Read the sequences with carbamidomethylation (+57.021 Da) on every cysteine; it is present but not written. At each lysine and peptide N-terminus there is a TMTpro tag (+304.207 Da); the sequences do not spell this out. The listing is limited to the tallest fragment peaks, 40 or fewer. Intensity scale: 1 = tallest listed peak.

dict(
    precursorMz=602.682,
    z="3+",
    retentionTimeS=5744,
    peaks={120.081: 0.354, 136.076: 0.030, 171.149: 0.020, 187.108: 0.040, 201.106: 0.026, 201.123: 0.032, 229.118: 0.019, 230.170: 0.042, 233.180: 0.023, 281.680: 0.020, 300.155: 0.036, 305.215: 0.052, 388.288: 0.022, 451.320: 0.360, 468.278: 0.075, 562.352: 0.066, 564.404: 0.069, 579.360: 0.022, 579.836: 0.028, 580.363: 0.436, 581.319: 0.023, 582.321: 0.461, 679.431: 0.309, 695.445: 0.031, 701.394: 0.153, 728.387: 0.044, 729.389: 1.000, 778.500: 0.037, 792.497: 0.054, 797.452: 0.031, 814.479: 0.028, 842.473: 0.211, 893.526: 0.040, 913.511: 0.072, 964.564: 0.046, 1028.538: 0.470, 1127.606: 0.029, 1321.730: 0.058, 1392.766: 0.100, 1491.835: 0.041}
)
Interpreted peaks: y1 +K (451.32) | y2 +E (580.36) | y3 +V (679.43) | y4 +V (778.50) | y5 +D (893.53) | y6 +A (964.56) | b1 +Y (468.28) | b2 +N (582.32) | b3 +F (729.39) | b4 +I (842.47) | b5 +A (913.51) | b6 +D (1028.54) | b7 +V (1127.61) | y2-H2O (562.35) | y2-H2O²⁺ (281.68) | y9-NH3 (1321.73) | a3 (701.39) | a4 (814.48) | internal-VE-CO (201.12) | internal-VE (229.12) | internal-IAD (300.16) | imm(F) (120.08) | imm(Y) (136.08) | whole tag (305.22)
First choice: YNFIADVVEK 99%
Calculated mass: 1805.0220 Da
Explained intensity: 88%
Precursor neutral mass: 1805.024 Da

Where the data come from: This one is from Rattus norvegicus. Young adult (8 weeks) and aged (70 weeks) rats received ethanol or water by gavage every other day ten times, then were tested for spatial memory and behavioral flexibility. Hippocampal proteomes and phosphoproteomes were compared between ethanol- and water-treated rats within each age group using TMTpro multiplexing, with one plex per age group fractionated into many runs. Sample details: material: hippocampus; time: young adult (8 weeks old at start); tmt mix: ethanol gavage and water gavage rats; fraction: 7. Protease: trypsin. Measurements were performed with Q Exactive HF as the instrument.